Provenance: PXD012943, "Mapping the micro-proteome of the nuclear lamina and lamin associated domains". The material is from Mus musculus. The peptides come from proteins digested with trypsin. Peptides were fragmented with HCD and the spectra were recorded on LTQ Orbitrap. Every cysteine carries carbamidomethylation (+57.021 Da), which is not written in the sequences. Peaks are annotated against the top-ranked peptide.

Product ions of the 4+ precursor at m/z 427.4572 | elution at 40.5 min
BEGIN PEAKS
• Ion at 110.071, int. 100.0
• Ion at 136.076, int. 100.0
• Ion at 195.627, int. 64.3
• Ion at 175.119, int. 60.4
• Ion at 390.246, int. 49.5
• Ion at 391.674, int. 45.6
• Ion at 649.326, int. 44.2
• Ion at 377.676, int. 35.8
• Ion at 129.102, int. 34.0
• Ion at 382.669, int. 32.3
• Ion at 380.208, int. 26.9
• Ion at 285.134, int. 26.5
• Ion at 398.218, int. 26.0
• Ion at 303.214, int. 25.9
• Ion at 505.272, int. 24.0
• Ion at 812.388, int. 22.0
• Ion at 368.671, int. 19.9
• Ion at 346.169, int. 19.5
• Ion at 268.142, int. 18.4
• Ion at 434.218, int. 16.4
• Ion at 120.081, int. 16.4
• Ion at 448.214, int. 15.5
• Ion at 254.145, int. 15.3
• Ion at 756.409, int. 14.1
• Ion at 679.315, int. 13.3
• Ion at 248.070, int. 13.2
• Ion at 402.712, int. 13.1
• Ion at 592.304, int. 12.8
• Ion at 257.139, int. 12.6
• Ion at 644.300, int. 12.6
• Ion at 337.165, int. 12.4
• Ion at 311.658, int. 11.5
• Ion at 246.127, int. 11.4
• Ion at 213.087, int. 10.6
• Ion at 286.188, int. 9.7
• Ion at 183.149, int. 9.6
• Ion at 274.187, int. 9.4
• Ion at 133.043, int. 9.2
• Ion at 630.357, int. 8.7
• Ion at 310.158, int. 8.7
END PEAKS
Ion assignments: 175.119 is y1 +R, 303.214 is y2 +K, 390.246 is y3 +S, 195.627 is y3++, 505.272 is y4 +D, 592.304 is y5 +S, 649.326 is y6 +G, 812.388 is y7 +Y, 285.134 is b2 +HF, 398.218 is b3 +I, 268.142 is b4++ +H, 311.658 is b5++ +S, 391.674 is b6++ +C, 448.214 is b7++ +L, 286.188 is y2-NH3, 380.208 is b3-H2O, 382.669 is b6-H2O++, 257.139 is a2, 248.070 is int. SC, 110.071 is imm H, 120.081 is imm F, 133.043 is imm C(cam), 136.076 is imm Y
Likeliest peptide: HFIHSCLYGSDSKR
Confidence: near certain, 99%
Also possible: none in contention
Modifications: only the fixed ones; Formula: C74H111N23O22S; Precursor error: +0.1 ppm; Bonds covered: 12 of 13; From protein: U3 small nucleolar RNA-associated protein NOL7 (Nol7, Q9D7Z3); Position in protein: 187-200; Protein's organism: Mus musculus; Stretches of unproven order: H1-F2